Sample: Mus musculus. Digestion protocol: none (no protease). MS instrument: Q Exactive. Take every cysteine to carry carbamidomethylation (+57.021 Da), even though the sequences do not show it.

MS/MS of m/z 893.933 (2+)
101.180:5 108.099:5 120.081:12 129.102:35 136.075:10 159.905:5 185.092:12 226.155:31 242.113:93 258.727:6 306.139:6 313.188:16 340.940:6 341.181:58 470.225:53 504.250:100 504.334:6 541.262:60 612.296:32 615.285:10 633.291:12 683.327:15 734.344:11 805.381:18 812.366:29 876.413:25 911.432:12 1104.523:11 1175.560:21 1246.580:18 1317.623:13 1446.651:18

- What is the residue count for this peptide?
  The peptide is 18 residues long.

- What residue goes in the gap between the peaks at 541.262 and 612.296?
  The gap comes to 71.034. The residue that fits is alanine (A), residue mass 71.037.

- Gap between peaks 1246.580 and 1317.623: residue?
  It works out to 71.043, which fits alanine (A) (residue mass 71.037).

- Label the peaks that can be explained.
  504.250 y4
633.291 y5 +E
734.344 y6 +T
805.381 y7 +A
876.413 y8 +A
1104.523 y10 +EV
1175.560 y11 +A
1246.580 y12 +A
1317.623 y13 +A
1446.651 y14 +E
185.092 b2 +[Acetyl]-AA
242.113 b3 +G
341.181 b4 +V
470.225 b5 +E
541.262 b6 +A
612.296 b7 +A
683.327 b8 +A
812.366 b9 +E
911.432 b10 +V
615.285 y5-H2O
313.188 a4
226.155 int(PK)

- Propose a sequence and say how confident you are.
  [Acetyl]-AAGVEAAAEVAATEPKME
Match confidence: 0.99

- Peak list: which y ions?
  y4, y5, y6, y7, y8, y10, y11, y12, y13 and y14.

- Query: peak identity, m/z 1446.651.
  The identity of the m/z 1446.651 peak is y14: the last 14 residues (EAAAEVAATEPKME), charge 1+.